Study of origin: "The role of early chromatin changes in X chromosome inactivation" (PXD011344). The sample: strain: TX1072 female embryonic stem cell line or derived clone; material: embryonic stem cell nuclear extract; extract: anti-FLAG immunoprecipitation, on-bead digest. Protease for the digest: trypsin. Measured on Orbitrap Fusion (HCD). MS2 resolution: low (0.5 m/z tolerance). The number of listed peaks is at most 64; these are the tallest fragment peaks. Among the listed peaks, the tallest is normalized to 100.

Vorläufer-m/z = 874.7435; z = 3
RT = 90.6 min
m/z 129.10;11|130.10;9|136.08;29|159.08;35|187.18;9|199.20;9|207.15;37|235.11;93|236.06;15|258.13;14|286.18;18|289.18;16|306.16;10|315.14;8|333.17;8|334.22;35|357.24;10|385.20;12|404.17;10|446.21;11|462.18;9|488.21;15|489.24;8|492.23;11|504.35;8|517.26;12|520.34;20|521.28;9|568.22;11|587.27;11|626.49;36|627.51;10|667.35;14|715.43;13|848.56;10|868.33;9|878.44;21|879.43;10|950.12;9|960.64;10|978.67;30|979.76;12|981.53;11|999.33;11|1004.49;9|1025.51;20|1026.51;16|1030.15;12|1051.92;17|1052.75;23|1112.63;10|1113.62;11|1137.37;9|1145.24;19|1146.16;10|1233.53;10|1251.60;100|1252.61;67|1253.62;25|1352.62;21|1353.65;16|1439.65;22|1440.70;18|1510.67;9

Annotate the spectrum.
129.10  y1-H2O
136.08  Imm-Y
159.08  Imm-W
207.15  a2
235.11  b2
306.16  a3
334.22  b3
385.20  y3
488.21  y4
492.23  a4
520.34  b4
521.28  b4 isotope
587.27  y5
626.49  y10++
667.35  b5
715.43  y6
868.33  b8
878.44  y7
879.43  y7 isotope
950.12  y17++
978.67  y18++
981.53  b9-H2O
999.33  b9
1025.51  y8
1026.51  y8 isotope
1051.92  y19++
1112.63  b10
1145.24  y20++
1251.60  y10
1252.61  y10 isotope
1352.62  y11
1439.65  y12
1440.70  y12 isotope
1510.67  y13

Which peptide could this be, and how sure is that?
1) YAVWFGGSMLASTPEFYQVCHTK | 0.99